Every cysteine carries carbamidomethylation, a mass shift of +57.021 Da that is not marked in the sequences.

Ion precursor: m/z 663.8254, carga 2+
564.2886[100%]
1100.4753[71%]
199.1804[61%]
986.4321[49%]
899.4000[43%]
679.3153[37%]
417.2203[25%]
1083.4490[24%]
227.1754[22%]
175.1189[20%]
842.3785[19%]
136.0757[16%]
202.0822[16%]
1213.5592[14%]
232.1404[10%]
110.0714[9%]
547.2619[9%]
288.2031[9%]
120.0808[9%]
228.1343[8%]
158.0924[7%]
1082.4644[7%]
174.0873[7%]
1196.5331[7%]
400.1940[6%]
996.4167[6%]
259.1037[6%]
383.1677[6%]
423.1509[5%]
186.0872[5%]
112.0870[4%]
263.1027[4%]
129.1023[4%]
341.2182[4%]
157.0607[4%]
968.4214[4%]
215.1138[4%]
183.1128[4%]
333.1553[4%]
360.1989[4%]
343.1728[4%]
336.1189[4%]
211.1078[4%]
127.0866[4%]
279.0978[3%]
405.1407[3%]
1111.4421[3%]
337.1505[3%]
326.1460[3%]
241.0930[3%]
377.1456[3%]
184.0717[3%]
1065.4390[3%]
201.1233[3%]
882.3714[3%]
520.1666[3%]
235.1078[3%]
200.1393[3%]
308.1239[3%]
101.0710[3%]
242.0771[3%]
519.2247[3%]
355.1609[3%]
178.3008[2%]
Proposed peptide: ILNSGYDFGQGR - high, 99%
Precursor error: -0.1 ppm | Explained intensity: 89% | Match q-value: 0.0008 | Measured neutral mass: 1325.636 Da | Residues the ladder does not order: none
Peak annotations: 564.2886 y(5), 1100.4753 y(10), 199.1804 a(2), 986.4321 y(9), 899.4000 y(8), 679.3153 y(6), 417.2203 y(4), 1083.4490 y(10)-NH3, 227.1754 b(2), 175.1189 y(1), 842.3785 y(7), 136.0757 imm. Y, 202.0822 NS internal, 1213.5592 y(11), 232.1404 y(2), 547.2619 y(5)-NH3, 120.0808 imm. F, 228.1343 LN internal, 158.0924 y(1)-NH3, 1082.4644 y(10)-H2O, 174.0873 NS-CO internal, 1196.5331 y(11)-NH3, 400.1940 y(4)-NH3, 259.1037 NSG internal, 423.1509 SGYD internal, 186.0872 GQ internal, 112.0870 imm. R-NH3, 263.1027 DF internal, 341.2182 b(3), 968.4214 y(9)-H2O, 215.1138 y(2)-NH3, 333.1553 FGQ internal, 360.1989 y(3), 343.1728 y(3)-NH3, 336.1189 GYD internal, 279.0978 YD internal, 241.0930 NSG-H2O internal, 184.0717 NS-H2O internal, 882.3714 y(8)-NH3, 235.1078 DF-CO internal, 200.1393 LN-CO internal, 308.1239 SGY internal, 101.0710 imm. Q

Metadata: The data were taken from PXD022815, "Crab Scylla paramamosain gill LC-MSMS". The biological source of the sample is Scylla paramamosain. Gill proteins extracted with 8 M urea and sonication, cleaned up, separated by SDS-PAGE in five fractions, in-gel trypsin digestion, fractions pooled; C18 nanoLC with 194 min gradient on Orbitrap Fusion Lumos, DDA HCD; MaxQuant LFQ. Peptides were generated by digestion with trypsin. MS2 spectra: HCD, acquired on Orbitrap Fusion Lumos.